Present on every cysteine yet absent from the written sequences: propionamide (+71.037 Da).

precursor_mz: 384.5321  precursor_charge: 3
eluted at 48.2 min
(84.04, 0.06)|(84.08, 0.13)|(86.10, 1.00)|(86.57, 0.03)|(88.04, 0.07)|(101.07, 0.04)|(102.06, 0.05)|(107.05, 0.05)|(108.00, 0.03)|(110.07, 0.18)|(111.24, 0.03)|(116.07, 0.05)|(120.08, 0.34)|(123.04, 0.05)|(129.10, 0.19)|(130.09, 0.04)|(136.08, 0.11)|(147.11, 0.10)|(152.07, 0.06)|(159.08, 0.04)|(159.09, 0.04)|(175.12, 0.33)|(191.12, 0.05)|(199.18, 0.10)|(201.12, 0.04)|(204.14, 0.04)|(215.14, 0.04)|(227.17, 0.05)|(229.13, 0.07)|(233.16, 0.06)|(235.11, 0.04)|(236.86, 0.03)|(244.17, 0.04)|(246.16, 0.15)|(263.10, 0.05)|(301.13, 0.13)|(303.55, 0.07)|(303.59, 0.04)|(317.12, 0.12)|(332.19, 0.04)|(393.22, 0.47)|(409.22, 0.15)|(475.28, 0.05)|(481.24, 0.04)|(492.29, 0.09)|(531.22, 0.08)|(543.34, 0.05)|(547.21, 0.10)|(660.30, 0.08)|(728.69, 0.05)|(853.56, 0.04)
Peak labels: 86.10 -> imm. L/I | 393.22 -> y3 | 120.08 -> imm. F | 175.12 -> y1 | 110.07 -> imm. H | 246.16 -> y2 | 317.12 -> b2 | 136.08 -> imm. Y | 547.21 -> b4 | 492.29 -> y4 | 660.30 -> b5 | 229.13 -> y2-NH3 | 84.04 -> imm. E-H2O | 102.06 -> imm. E
Suggested sequence: YH[Oxidation]TEIVFAR (moderate)
Precursor neutral mass: 1150.574 Da

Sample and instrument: Species of origin: Bos taurus. Experimental condition: strain: German Holstein; material: kidney cortex and medulla; medium: total mixed ration, 15% crude protein. Proteins were subjected to digestion with trypsin. Instrument | Q Exactive HF.